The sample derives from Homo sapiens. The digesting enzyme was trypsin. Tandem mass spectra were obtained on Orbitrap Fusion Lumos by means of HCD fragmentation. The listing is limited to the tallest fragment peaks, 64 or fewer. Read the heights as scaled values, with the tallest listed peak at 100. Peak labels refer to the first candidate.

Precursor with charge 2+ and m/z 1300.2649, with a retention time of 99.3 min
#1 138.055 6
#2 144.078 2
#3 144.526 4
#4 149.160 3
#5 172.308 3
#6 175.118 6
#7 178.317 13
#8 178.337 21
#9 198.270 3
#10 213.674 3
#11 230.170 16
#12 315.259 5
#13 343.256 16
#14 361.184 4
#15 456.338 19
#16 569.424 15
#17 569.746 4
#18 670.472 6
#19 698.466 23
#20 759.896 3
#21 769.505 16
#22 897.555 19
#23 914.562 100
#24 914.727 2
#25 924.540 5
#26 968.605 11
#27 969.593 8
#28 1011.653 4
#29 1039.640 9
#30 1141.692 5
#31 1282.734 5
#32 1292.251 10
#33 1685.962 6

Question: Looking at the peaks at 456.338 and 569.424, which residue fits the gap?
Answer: A difference of 113.086 is observed; it matches leucine or isoleucine (L/I), residue mass 113.084.

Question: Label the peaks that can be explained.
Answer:
m/z 175.118: y1
m/z 230.170: intact tag
m/z 315.259: a1
m/z 343.256: b1
m/z 361.184: y3
m/z 456.338: b2
m/z 569.424: b3
m/z 670.472: a4
m/z 698.466: b4
m/z 769.505: b5
m/z 897.555: b6
m/z 914.562: y6
m/z 968.605: b7
m/z 1039.640: b8
m/z 1685.962: b14

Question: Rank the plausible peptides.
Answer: [TMT6plex]-LLLEAQAATGFLLDPVK[TMT6plex]GER
Reliability: secure, 99%

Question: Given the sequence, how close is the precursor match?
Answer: The deviation from the calculated m/z of 1300.2648 is +0.1 ppm.

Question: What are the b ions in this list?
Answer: b1, b2, b3, b4, b5, b6, b7, b8 and b14.

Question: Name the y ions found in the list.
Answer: y1, y3 and y6.